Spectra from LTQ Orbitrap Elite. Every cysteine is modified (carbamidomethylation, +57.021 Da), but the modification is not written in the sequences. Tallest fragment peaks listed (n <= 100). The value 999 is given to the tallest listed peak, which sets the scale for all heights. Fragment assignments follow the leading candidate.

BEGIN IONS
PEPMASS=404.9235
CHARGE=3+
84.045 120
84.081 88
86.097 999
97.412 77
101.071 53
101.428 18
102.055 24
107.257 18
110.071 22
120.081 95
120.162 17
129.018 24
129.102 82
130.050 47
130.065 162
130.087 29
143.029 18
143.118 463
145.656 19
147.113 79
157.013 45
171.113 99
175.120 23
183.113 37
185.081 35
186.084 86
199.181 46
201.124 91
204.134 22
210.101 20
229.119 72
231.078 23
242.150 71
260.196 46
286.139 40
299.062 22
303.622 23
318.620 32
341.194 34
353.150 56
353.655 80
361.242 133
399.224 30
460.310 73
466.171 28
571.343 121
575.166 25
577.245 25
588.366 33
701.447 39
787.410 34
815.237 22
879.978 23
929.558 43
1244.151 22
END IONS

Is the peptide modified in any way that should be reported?
Yes, this peptide carries deamidation on N4.

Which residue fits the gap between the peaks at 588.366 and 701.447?
The interval measures 113.081 and matches leucine or isoleucine (L/I), residue mass 113.084.

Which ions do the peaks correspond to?
* 147.113 = y1 +K
* 260.196 = y2 +L
* 361.242 = y3 +T
* 460.310 = y4 +V
* 588.366 = y5 +Q
* 701.447 = y6 +L
* 929.558 = y8 +N(+0.98)L
* 171.113 = b2 +GI
* 399.224 = b4 +LN(+0.98)
* 129.102 = y1-H2O
* 130.087 = y1-NH3
* 571.343 = y5-NH3
* 143.118 = a2
* 183.113 = internal-VT-H2O
* 201.124 = internal-VT
* 229.119 = internal-LN(+0.98)
* 242.150 = internal-LQ
* 84.045 = imm Q-NH3
* 84.081 = imm K-NH3
* 86.097 = imm L/I
* 101.071 = imm Q

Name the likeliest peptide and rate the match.
GILN(+0.98)LLQVTLK, 0.99

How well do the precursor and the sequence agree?
Taking 404.9236 as the calculated m/z, the error equals -0.2 ppm.

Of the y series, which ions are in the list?
y1, y2, y3, y4, y5, y6 and y8.

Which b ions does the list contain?
b2 and b4.